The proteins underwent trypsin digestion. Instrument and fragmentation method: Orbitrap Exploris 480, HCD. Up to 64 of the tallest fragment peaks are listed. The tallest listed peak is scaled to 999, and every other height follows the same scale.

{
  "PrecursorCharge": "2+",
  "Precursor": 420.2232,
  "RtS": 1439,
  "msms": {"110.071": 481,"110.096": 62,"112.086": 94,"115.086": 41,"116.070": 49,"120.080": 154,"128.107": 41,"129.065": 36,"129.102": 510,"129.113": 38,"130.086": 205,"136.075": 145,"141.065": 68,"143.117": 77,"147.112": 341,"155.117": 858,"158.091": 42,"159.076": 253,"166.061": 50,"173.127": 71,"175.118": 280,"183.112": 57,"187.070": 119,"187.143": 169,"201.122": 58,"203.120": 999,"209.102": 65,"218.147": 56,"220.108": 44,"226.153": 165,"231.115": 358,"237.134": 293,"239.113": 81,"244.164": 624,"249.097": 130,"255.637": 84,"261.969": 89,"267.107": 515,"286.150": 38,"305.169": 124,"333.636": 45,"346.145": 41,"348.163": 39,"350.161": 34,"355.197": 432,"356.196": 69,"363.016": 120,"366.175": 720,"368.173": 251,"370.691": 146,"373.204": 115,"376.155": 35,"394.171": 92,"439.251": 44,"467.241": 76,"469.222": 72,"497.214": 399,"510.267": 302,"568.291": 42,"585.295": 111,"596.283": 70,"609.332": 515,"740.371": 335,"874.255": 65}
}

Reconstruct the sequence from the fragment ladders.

The precursor's neutral mass is 838.432 Da, given m/z 420.2232 and charge 2+.

y-ion series, C-terminus onward, starting at 19.018 (water plus a proton):
y1 147.112: +128.094 = K
y2 244.164: +97.052 = P
y3 373.204: +129.040 = E
y4 510.267: +137.063 = H
y5 609.332: +99.065 = V
y6 740.371: +131.039 = M
From the last y ion to the whole peptide (MH+): 99.07 = V

b ions, from the N-terminus, starting at a proton (1.007):
b2 231.115: +230.108 = a gap that could be E + T, or M + V
b4 467.241: +236.126 = a gap that could be H + V
b5 596.283: +129.042 = E
Whole peptide (MH+, less water) minus the last b ion: 225.15 = a gap that could be K + P

The assignment is VMVHEPK, and calculation gives its mass as 838.437 Da.

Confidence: 99%
Fragment ions:
110.071 → immonium H
129.102 → y1-H2O
130.086 → y1-NH3
147.112 → y1
203.120 → a2
226.153 → y2-H2O
231.115 → b2
237.134 → int VH
239.113 → int HE-CO
244.164 → y2
249.097 → int HE-H2O
255.637 → y4^2+
267.107 → int HE
305.169 → y5^2+
348.163 → int VHE-H2O
355.197 → y3-H2O
366.175 → int VHE
368.173 → int MVH
370.691 → y6^2+
373.204 → y3
467.241 → b4
497.214 → int MVHE
510.267 → y4
568.291 → a5
596.283 → b5
609.332 → y5
740.371 → y6